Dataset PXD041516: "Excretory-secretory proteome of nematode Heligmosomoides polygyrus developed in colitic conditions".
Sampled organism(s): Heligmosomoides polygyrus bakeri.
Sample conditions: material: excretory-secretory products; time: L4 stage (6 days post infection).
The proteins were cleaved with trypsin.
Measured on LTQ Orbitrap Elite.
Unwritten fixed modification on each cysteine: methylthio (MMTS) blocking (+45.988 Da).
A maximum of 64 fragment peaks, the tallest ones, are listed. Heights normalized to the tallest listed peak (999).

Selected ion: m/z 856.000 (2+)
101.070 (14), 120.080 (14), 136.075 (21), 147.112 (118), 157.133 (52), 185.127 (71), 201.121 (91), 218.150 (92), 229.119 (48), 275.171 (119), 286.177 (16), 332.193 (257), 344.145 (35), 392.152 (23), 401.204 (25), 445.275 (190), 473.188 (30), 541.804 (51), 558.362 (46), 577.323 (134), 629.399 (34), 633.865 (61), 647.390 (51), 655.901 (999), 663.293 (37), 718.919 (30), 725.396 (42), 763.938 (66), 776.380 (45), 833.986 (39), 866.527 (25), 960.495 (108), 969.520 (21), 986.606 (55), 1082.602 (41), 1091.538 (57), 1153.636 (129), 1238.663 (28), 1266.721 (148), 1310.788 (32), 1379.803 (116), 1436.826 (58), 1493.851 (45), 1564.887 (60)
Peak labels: 147.112 (y1 +K), 218.150 (y2 +A), 275.171 (y3 +G), 332.193 (y4 +G), 445.275 (y5 +L), 558.362 (y6 +I), 629.399 (y7 +A), 986.606 (y10 +PFL), 1310.788 (y13 +PAR), 655.901 (y13^2), 763.938 (y15^2 +TD), 185.127 (b2 +AL), 286.177 (b3 +T), 401.204 (b4 +D), 725.396 (b7 +PAR), 969.520 (b9 +PF), 1082.602 (b10 +L), 541.804 (b10^2), 1153.636 (b11 +A), 577.323 (b11^2), 1266.721 (b12 +I), 633.865 (b12^2), 1379.803 (b13 +L), 1436.826 (b14 +G), 718.919 (b14^2), 1493.851 (b15 +G), 1564.887 (b16 +A), 201.121 (y2-NH3), 647.390 (y13-NH3^2), 157.133 (a2), 120.080 (Imm-F)
Putative peptide: ALTDPARPFLAILGGAK
How sure: confident
Mods: none
Formula: C79H131N21O21
Theoretical neutral mass: 1709.9828 Da
Bonds covered: 12 of 16
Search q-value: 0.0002
Source protein: Phosphoglycerate kinase (HPBE_LOCUS20431, A0A183GDT5)
Protein positions: 198-214
Taxon: Heligmosomoides polygyrus